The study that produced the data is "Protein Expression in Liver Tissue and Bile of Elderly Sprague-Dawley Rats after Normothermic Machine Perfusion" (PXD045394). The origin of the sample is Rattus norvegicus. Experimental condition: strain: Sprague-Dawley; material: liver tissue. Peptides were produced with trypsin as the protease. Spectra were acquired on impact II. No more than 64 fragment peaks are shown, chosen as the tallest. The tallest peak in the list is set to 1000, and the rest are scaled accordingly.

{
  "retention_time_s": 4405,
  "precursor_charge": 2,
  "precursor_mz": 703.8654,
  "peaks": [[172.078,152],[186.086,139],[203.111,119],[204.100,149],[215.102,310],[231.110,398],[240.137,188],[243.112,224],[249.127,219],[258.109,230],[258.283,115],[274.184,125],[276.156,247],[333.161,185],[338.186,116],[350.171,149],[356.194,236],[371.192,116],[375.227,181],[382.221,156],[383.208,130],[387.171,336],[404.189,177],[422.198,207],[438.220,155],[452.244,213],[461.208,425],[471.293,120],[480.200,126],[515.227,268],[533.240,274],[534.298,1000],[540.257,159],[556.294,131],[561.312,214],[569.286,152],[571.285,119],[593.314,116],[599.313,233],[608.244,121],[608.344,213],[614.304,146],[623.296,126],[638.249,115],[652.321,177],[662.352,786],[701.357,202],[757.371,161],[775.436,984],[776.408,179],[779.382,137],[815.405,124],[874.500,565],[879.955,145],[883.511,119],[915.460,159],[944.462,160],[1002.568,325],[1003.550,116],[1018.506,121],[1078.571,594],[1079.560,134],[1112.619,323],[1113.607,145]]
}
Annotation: 276.16 -> y2 +EK | 375.23 -> y3 +V | 561.31 -> y4 +W | 662.35 -> y5 +T | 775.44 -> y6 +L | 874.50 -> y7 +V | 1002.57 -> y8 +Q | 533.24 -> b4 | 1112.62 -> y9-H2O | 1113.61 -> y9-NH3 | 387.17 -> b3-H2O | 515.23 -> b4-H2O | 614.30 -> b5-H2O | 249.13 -> a2 | 356.19 -> internal QQV
Leading candidate: EFQQVLTWVEK
Confidence: 0.99
PTMs: none
Chemical formula: C66H99N15O19
Calculated mass: 1405.7242 Da
Error: -5.6 ppm
Share of listed intensity explained: 36%
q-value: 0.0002